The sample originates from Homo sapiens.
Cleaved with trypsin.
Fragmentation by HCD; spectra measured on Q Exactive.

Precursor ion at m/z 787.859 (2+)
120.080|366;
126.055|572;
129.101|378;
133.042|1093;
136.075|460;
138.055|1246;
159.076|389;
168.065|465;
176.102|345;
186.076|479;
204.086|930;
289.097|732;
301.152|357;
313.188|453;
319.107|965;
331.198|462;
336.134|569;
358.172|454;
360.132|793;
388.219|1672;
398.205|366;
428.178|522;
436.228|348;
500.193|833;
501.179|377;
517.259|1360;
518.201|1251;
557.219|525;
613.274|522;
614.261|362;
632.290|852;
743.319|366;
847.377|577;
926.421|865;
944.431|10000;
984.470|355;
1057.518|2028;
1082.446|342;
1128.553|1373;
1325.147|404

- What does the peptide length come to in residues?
  15 residues in total.

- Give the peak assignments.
  y3 331.198, y4 388.219, y5 517.259, y6 632.290, y8 847.377, y9 944.431, y10 1057.518, y11 1128.553, b2 159.076, b3 319.107, b5 518.201, y1-H2O 129.101, y3-H2O 313.188, y7-NH3 743.319, b5-H2O 500.193, b5-NH3 501.179, b6-H2O 613.274, b6-NH3 614.261, int C(cam)Q 289.097, int C(cam)QA 360.132, int PSQD 428.178, int PSQDE 557.219, immonium C(cam) 133.042

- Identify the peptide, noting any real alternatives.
  TGC(cam)QALPSQDEGPSK - firm

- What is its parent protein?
  Polymeric immunoglobulin receptor (PIGR, P01833), residues 501 to 515.

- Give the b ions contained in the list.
  b2, b3 and b5.

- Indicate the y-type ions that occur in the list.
  y3, y4, y5, y6, y8, y9, y10 and y11.

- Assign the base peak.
  The peak at m/z 944.431 is y9: the last 9 residues (PSQDEGPSK), charge 1+.